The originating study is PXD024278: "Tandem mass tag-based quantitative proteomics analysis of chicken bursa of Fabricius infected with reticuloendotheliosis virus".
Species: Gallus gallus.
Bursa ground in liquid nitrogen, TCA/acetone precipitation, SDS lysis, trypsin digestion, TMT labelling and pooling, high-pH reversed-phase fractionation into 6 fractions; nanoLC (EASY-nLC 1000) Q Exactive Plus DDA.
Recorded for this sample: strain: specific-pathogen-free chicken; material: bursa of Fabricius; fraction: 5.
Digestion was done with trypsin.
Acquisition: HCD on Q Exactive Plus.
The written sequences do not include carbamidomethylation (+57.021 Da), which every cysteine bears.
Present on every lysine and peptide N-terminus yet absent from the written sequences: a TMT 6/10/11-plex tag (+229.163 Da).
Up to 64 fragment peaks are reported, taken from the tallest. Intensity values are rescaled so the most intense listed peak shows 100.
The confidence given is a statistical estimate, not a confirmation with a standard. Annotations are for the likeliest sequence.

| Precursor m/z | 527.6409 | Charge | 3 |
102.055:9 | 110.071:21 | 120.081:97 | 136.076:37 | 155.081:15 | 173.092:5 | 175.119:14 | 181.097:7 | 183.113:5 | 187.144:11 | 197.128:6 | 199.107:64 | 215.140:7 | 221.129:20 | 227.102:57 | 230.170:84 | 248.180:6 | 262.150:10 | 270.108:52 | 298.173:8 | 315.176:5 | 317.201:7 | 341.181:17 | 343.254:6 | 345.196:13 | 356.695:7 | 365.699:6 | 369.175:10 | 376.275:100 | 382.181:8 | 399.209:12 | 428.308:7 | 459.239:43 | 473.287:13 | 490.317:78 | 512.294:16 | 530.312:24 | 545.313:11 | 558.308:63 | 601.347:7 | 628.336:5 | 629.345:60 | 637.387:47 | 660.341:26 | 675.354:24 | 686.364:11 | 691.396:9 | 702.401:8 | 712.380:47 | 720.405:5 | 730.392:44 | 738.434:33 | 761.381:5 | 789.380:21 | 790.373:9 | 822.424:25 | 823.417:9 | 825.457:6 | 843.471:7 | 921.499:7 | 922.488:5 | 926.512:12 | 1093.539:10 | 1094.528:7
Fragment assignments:
ion	m/z
immonium F	120.081
AT-H2O internal	155.081
AT internal	173.092
TL-CO internal	187.144
TL-H2O internal	197.128
TL internal	215.140
whole tag	230.170
a1	317.201
b1	345.196
y1	376.275
b2	459.239
y2-NH3	473.287
y2	490.317
a3	530.312
b3	558.308
a4	601.347
b4	629.345
y3	637.387
a5	702.401
b5-H2O	712.380
b5	730.392
y4	738.434
b6-H2O	825.457
b6	843.471
b7-H2O	926.512
Hits:
1) DNVATLTFNK | 99%
Modifications: only the fixed ones
Theoretical neutral mass: 1579.8976 Da
Error: +2.1 ppm
Matched intensity: 59%
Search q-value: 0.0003